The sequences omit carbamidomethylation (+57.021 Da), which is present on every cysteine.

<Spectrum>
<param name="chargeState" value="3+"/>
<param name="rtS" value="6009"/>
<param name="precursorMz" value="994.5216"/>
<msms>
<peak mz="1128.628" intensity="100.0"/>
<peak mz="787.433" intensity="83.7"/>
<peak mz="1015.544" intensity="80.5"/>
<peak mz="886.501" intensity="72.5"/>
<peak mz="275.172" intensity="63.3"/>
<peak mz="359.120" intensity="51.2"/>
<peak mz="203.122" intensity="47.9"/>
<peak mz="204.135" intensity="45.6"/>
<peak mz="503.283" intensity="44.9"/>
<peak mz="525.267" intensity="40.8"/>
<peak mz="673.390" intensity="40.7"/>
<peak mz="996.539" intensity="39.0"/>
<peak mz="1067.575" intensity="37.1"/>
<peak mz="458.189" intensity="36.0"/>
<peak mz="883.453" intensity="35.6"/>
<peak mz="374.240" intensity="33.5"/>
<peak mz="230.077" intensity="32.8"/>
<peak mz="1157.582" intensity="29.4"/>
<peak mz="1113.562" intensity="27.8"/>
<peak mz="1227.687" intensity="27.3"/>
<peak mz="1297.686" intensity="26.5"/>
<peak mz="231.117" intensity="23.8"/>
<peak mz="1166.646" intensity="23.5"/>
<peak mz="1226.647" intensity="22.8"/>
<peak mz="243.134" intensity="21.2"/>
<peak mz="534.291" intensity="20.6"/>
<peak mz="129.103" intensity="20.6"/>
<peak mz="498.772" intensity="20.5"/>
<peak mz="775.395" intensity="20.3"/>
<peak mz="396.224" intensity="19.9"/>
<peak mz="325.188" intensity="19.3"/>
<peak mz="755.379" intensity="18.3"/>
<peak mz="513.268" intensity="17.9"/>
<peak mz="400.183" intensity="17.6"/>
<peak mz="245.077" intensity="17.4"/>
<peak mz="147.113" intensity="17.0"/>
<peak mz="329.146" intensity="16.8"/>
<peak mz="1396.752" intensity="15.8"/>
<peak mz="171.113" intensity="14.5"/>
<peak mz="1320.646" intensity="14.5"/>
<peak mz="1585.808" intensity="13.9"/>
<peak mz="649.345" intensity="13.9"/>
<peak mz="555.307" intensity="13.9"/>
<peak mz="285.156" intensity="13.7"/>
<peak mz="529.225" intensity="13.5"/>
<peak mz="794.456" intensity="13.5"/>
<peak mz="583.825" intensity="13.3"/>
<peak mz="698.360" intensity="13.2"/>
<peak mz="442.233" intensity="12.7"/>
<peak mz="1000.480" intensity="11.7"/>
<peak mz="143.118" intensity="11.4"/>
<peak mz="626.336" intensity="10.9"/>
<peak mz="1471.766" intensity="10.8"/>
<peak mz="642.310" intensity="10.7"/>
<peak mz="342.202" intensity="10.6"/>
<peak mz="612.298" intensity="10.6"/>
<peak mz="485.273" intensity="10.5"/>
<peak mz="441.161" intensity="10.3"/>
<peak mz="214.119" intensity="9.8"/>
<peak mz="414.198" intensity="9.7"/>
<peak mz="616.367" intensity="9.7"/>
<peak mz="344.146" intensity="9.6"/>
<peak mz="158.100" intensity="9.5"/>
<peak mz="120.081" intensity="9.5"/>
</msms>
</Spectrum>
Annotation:
mz,ion
147.113,y1 +K
204.135,y2 +G
275.172,y3 +A
374.240,y4 +V
503.283,y5 +E
616.367,y6 +I
673.390,y7 +G
787.433,y8 +N
886.501,y9 +V
1015.544,y10 +E
1128.628,y11 +L
1227.687,y12 +V
1471.766,y14 +DE
1585.808,y15 +N
231.117,b2 +MV
626.336,b7
755.379,b8 +E
1000.480,b11 +STG
1113.562,b12 +L
1226.647,b13 +L
1297.686,b14 +A
1396.752,b15 +V
129.103,y1-H2O
485.273,y5-H2O
203.122,a2
143.118,GL-CO internal
171.113,GL internal
214.119,VN internal
230.077,ND internal
243.134,LE internal
245.077,DE internal
285.156,AVN internal
325.188,PGGL internal
329.146,VND internal
342.202,EVL internal
344.146,DEV internal
359.120,NDE internal
396.224,PGGLA internal
400.183,AVND internal
414.198,NGIE internal
458.189,VNDE internal
525.267,PGGLAE internal
Top candidate: MVPGGLAESTGLLAVNDEVLEVNGIEVAGK
Estimated probability: 99%
Formula: C129H217N33O45S
Precursor mass error: +0.1 ppm
Backbone bonds with an ion: 21 of 29
From protein: Partitioning defective 6 homolog gamma (PARD6G, Q9BYG4)
Order taken from the database: M1-V2, P3-A7, S9-G11, D17-E18

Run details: The sample material stems from Homo sapiens. The proteins had been digested by trypsin. Fragmentation mode: HCD.